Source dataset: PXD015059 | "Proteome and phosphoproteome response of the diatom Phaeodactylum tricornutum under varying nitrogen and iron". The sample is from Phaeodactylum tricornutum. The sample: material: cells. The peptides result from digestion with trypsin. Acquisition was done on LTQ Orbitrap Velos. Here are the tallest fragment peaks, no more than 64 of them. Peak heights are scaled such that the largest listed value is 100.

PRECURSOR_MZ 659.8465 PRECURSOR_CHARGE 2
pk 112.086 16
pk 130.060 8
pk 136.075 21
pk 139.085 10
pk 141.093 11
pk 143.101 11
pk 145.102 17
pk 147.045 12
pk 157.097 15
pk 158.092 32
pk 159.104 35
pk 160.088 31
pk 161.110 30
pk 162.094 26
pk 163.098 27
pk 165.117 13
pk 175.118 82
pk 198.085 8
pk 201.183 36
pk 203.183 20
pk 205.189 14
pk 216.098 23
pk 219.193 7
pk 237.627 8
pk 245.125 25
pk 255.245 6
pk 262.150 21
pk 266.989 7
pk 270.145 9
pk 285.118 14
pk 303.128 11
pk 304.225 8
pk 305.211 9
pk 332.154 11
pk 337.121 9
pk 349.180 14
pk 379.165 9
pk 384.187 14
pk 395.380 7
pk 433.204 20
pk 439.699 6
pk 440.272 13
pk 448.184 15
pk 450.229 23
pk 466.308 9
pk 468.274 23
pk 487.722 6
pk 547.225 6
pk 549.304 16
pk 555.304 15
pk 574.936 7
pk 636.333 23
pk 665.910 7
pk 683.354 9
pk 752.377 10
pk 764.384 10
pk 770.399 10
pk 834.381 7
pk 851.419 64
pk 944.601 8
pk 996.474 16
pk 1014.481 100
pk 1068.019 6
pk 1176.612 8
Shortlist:
1. (itraq8)-YSQSVTSSR, 99%
Molecular formula: C48[13C]7H91N16[15N]O20
Precursor mass error: -3.6 ppm
Share of listed intensity explained: 43%
Bonds covered: 8 of 8
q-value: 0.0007
Protein: KOW domain-containing protein (PTTT1_LOCUS48903, A0A8J9TMB3)
Organism: Phaeodactylum tricornutum
Order taken from the database: none
Peak labels: 112.086 is imm(R-NH3) | 136.075 is imm(Y) | 158.092 is y(1)-NH3 | 175.118 is y(1) | 245.125 is y(2)-NH3 | 262.150 is y(2) | 285.118 is int SQS-H2O | 303.128 is int SQS | 305.211 is tag ion | 332.154 is y(3)-NH3 | 349.180 is y(3) | 433.204 is y(4)-NH3 | 450.229 is y(4) | 468.274 is b(1) | 549.304 is y(5) | 555.304 is b(2) | 636.333 is y(6) | 683.354 is b(3) | 752.377 is b(4)-H2O | 764.384 is y(7) | 770.399 is b(4) | 834.381 is y(8)-NH3 | 851.419 is y(8)